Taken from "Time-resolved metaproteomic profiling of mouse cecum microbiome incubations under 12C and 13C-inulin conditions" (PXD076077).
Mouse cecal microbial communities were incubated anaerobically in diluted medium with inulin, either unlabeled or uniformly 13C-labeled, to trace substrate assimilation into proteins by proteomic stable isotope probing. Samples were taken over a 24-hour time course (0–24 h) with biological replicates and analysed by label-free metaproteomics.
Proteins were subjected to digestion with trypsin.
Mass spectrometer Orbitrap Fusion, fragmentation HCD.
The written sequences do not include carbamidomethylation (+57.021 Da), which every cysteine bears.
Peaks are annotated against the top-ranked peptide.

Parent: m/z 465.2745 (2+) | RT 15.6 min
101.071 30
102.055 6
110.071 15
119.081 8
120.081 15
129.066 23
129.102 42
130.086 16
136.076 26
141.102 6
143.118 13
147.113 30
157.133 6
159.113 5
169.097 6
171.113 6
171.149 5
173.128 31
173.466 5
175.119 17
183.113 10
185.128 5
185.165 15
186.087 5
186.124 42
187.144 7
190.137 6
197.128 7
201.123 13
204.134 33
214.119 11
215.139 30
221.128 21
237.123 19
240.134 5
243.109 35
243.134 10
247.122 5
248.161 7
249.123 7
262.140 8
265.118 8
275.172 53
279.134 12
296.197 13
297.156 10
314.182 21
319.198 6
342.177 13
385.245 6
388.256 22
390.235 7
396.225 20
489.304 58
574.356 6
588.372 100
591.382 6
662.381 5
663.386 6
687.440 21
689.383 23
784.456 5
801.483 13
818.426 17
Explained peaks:
  147.11 y1
  204.13 y2
  275.17 y3
  388.26 y4
  489.30 y5
  588.37 y6
  687.44 y7
  801.48 y8
  129.07 b2
  243.11 b3
  342.18 b4
  129.10 y1-18
  130.09 y1-17
  186.12 y2-18
  784.46 y8-17
  101.07 a2
  314.18 a4
  157.13 internal IA-28
  173.13 internal VT-28
  183.11 internal VT-18
  185.13 internal IA
  186.09 internal AN
  187.14 internal TI-28
  197.13 internal TI-18
  201.12 internal VT
  214.12 internal NV
  215.14 internal TI
  385.25 internal VTIA
Best hit: GANVVTIAGK (confidence 99%)
Mods: none
Formula: C40H72N12O13
Error: +0.3 ppm
Backbone bonds with an ion: 8 of 9
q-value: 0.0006
Measured neutral mass: 928.534 Da
Stretches of unproven order: G1-A2